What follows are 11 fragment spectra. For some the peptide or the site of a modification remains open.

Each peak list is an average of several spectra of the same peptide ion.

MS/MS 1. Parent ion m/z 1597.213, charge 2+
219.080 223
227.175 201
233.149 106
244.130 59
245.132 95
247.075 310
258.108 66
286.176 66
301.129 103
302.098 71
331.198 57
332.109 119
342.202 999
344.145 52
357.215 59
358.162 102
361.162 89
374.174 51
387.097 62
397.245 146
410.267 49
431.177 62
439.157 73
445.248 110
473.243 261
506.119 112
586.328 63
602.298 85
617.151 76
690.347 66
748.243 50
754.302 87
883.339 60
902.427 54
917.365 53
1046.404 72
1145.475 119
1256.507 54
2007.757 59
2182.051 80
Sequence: LIDMLEDC[+57.0215]DDVQEVYHNGEISDEVAATL
Probability: 0.60
Close rivals: anything else 0.40
Matched peaks: 342.202 [b3+]; 473.243 [b4+]; 227.175 [b2+]; 332.109 [int(SDE)]; 506.119 [int(DC[+57.0215]DD)]; 445.248 [a4+]; 233.149 [y2+]; 358.162 [int(LED)]; 286.176 [y3-H2O+]; 586.328 [b5+]; 431.177 [int(SDEV)]; 357.215 [y4-H2O+]; 244.130 [int(AAT)]; 344.145 [int(DEV)]; 374.174 [int(MLE)]

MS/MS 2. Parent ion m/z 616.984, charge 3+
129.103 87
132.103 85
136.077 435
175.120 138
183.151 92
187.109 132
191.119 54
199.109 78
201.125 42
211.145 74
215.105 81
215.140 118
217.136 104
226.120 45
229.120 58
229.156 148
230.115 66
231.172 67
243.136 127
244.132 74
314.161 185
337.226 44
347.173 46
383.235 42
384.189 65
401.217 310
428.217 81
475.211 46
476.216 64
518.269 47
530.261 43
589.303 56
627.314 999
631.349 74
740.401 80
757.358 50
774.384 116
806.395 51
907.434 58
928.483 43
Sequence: LELAGFLDSYIPEPER
Probability: 0.90
Close rivals: none close
Theoretical neutral mass: 1847.9305 Da | Bonds covered: 7 of 15 | Order not fixed by the main ion series: L1-E2, L3-F6, L7-Y10, P14-E15
Matched peaks: 627.314 [y5+]; 136.077 [Imm-Y]; 401.217 [y3+]; 314.161 [y5++]; 175.120 [y1+]; 243.136 [b2+]; 215.140 [a2+]; 183.151 [int(IP-CO)]; 740.401 [y6+]; 631.349 [b6+]; 211.145 [int(IP)]; 384.189 [y3-NH3+]; 229.120 [int(LD)]; 928.483 [b9-H2O+]; 530.261 [y4+]; 201.125 [int(LD-CO)]

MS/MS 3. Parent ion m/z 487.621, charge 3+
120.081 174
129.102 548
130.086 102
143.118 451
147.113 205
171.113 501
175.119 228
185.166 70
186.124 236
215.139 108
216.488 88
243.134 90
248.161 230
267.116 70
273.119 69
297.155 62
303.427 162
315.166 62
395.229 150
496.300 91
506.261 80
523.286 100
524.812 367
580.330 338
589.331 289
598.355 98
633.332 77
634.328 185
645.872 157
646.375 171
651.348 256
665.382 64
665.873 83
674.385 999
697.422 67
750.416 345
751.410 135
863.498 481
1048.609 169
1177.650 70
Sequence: LGLEGKLVQQFTK
Probability: 0.99
Close rivals: none close
Theoretical neutral mass: 1459.8399 Da | Bonds covered: 12 of 12 | Order not fixed by the main ion series: none
Matched peaks: 674.385 [y12++]; 129.102 [y1-H2O+]; 171.113 [b2+]; 863.498 [y7+]; 143.118 [a2+]; 524.812 [y9++]; 750.416 [y6+]; 589.331 [y10++]; 651.348 [y5+]; 186.124 [int(GK)]; 248.161 [y2+]; 147.113 [y1+]; 634.328 [y5-NH3+]; 120.081 [Imm-F]; 646.375 [y11++ isotope]; 1048.609 [y9+]; 645.872 [y11++]; 395.229 [y3+]; 751.410 [y6+ isotope]; 215.139 [int(LE-CO)]; 130.086 [y1-NH3+]; 523.286 [y4+]; 598.355 [b6+]; 496.300 [y8++]; 243.134 [int(LE)]; 665.873 [y12-NH3++]; 506.261 [y4-NH3+]; 633.332 [y5-H2O+]; 1177.650 [y10+]; 665.382 [y12-H2O++]; 297.155 [int(EGK-H2O)]; 315.166 [int(EGK)]

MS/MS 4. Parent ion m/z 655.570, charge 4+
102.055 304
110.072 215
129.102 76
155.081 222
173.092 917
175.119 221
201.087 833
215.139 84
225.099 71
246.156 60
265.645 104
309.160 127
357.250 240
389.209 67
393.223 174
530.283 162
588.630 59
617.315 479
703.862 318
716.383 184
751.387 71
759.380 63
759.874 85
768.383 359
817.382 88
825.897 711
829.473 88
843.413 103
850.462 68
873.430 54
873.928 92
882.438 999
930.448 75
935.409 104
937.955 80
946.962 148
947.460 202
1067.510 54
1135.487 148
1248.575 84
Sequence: LGAQHMLVVSAMGAN[+0.9840]AHSPFFYNR
Probability: 0.90
Close rivals: none close
Theoretical neutral mass: 2618.2522 Da | Bonds covered: 6 of 23 | Order not fixed by the main ion series: L1-L7, V9-A16, P19-N23
Matched peaks: 175.119 [y1+]; 110.072 [Imm-H]; 843.413 [y6+]; 930.448 [y7+]; 751.387 [b7+]; 850.462 [b8+]; 1067.510 [y8+]

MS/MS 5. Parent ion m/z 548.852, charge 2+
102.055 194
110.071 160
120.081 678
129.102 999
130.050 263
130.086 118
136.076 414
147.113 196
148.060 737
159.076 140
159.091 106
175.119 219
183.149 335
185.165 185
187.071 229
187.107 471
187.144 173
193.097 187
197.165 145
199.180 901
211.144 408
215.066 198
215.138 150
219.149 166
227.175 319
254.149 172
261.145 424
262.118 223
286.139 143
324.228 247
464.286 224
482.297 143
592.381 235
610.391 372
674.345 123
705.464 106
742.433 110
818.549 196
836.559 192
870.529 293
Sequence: LIKPLLGTLE
Probability: 0.90
Close rivals: none close
Theoretical neutral mass: 1095.6903 Da | Bonds covered: 4 of 9 | Order not fixed by the main ion series: P4-T8
Matched peaks: 199.180 [a2+]; 148.060 [y1+]; 261.145 [y2+]; 227.175 [b2+]; 870.529 [y8+]; 130.050 [y1-H2O+]; 324.228 [int(PLL)]; 818.549 [b8-H2O+]; 102.055 [Imm-E]; 836.559 [b8+]; 482.297 [int(PLLGT)]; 742.433 [y7+]

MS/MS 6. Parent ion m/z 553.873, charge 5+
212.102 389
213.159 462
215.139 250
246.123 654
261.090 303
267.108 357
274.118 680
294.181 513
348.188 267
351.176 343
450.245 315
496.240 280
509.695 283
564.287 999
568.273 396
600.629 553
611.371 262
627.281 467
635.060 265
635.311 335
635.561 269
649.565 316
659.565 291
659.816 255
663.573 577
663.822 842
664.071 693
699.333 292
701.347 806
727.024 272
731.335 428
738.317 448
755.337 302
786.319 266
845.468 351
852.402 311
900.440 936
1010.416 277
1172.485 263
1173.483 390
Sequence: LGGPN[+0.9840]FHEIPINRPTC[+57.0215]PYHNFQR
Probability: 0.70
Close rivals: LGGPNFHEIPIN[+0.9840]RPTC[+57.0215]PYHNFQR 0.15
Localization is not certain.
Matched peaks for the leading candidate: 564.287 [y4+]; 900.440 [y14++]; 701.347 [y5+]; 600.629 [y14+++]; 568.273 [y13+++]; 212.102 [int(GGP)]; 351.176 [y5++]; 450.245 [y3+]; 727.024 [y17+++]

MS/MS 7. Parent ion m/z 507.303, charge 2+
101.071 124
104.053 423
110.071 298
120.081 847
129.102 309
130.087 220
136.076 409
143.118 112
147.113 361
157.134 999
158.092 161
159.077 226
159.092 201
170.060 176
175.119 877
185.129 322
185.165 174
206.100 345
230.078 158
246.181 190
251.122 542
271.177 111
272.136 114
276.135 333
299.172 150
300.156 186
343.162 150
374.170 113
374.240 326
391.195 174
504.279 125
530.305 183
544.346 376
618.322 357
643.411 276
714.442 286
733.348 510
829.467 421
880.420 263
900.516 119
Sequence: LAN[+0.9840]AVGIGAVK
Probability: 0.99
Close rivals: none close
Theoretical neutral mass: 1012.5917 Da | Bonds covered: 8 of 10 | Order not fixed by the main ion series: G6-I7, G8-A9
Matched peaks: 157.134 [a2+]; 544.346 [y6+]; 147.113 [y1+]; 374.240 [y4+]; 185.129 [b2+]; 129.102 [y1-H2O+]; 643.411 [y7+]; 130.087 [y1-NH3+]; 246.181 [y2+]; 300.156 [b3+]; 299.172 [int(GIGA)]; 343.162 [int(N[+0.9840]AVG)]; 900.516 [y10+]

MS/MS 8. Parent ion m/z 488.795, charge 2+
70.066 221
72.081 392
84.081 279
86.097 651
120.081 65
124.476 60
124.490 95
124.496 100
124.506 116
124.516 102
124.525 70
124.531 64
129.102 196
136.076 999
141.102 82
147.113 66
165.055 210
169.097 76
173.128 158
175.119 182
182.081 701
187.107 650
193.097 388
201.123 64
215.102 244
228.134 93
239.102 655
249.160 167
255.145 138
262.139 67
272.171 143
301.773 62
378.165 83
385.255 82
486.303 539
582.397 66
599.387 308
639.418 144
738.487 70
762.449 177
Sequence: KLQLVGVGY
Probability: 0.99
Close rivals: none close
Theoretical neutral mass: 975.5753 Da | Bonds covered: 4 of 8 | Order not fixed by the main ion series: K1-V5
Matched peaks: 136.076 [Imm-Y]; 182.081 [y1+]; 239.102 [y2+]; 86.097 [Imm-L/I]; 72.081 [Imm-V]; 84.081 [Imm-K-NH3]; 639.418 [b6+]; 738.487 [b7+]; 582.397 [b5+]

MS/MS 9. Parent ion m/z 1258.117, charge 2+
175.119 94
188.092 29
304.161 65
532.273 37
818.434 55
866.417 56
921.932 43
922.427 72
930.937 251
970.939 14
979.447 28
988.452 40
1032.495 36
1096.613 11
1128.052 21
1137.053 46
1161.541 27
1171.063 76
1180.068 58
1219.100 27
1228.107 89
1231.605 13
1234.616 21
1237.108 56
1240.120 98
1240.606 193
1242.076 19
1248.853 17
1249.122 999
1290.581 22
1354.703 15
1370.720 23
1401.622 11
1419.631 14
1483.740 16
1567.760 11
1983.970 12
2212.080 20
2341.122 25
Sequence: LEVVVN[+0.9840]ERREEESAAAAEVEER
Probability: 0.99
Close rivals: none close
Theoretical neutral mass: 2514.2198 Da | Bonds covered: 11 of 21 | Order not fixed by the main ion series: L1-E2, S13-E18, V19-E20
Matched peaks: 1249.122 [parent-H2O++]; 930.937 [y16++]; 175.119 [y1+]; 1171.063 [b21++]; 922.427 [y16-NH3++]; 304.161 [y2+]; 866.417 [y15++]; 1137.053 [y20++]; 921.932 [y16-H2O++]; 988.452 [y17++]; 532.273 [y4+]; 1032.495 [y10+]; 979.447 [y17-H2O++]; 1161.541 [y11+]; 2341.122 [b21+]; 1290.581 [y12+]; 1128.052 [y20-H2O++]; 2212.080 [b20+]; 1483.740 [b12+]; 1354.703 [b11+]; 1419.631 [y13+]; 1983.970 [b18+]; 1096.613 [b9+]; 1401.622 [y13-H2O+]

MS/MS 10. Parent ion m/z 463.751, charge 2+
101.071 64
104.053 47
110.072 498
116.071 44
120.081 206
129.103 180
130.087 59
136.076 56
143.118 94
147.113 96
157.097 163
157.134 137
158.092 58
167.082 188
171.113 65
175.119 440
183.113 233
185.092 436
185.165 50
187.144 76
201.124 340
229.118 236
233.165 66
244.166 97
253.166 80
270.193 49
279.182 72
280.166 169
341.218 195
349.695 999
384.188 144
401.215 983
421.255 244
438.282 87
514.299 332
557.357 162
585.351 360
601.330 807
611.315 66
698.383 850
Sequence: LDPSIPER
Probability: 0.99
Close rivals: none close
Theoretical neutral mass: 925.4869 Da | Bonds covered: 5 of 7 | Order not fixed by the main ion series: L1-D2, P6-E7
Matched peaks: 349.695 [y6++]; 401.215 [y3+]; 698.383 [y6+]; 601.330 [y5+]; 175.119 [y1+]; 185.092 [int(PS)]; 201.124 [a2+]; 514.299 [y4+]; 229.118 [b2+]; 167.082 [int(PS-H2O)]; 157.097 [int(PS-CO)]; 384.188 [y3-NH3+]; 158.092 [y1-NH3+]

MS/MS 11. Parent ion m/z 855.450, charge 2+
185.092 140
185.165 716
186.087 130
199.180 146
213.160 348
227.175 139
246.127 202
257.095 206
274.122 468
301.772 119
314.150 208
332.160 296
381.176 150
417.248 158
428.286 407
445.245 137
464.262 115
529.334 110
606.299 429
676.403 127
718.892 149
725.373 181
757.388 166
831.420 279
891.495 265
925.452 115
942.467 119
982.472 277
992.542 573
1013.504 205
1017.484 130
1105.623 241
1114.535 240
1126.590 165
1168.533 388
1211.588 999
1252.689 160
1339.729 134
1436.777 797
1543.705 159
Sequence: LC[+57.0215]PSFITSQFTPALK
Probability: 0.99
Close rivals: none close
Theoretical neutral mass: 1708.8858 Da | Bonds covered: 9 of 14 | Order not fixed by the main ion series: L1-C2, S8-Q9, P12-K15
Matched peaks: 1436.777 [y13+]; 992.542 [y9+]; 274.122 [b2+]; 428.286 [y4+]; 332.160 [int(PSF)]; 891.495 [y8+]; 1105.623 [y10+]; 314.150 [int(PSF-H2O)]; 246.127 [a2+]; 1252.689 [y11+]; 718.892 [y13++]; 445.245 [int(PSFI)]; 1339.729 [y12+]; 676.403 [y6+]; 529.334 [y5+]

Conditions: organism=Escherichia coli. The technique used to fragment the peptides was HCD.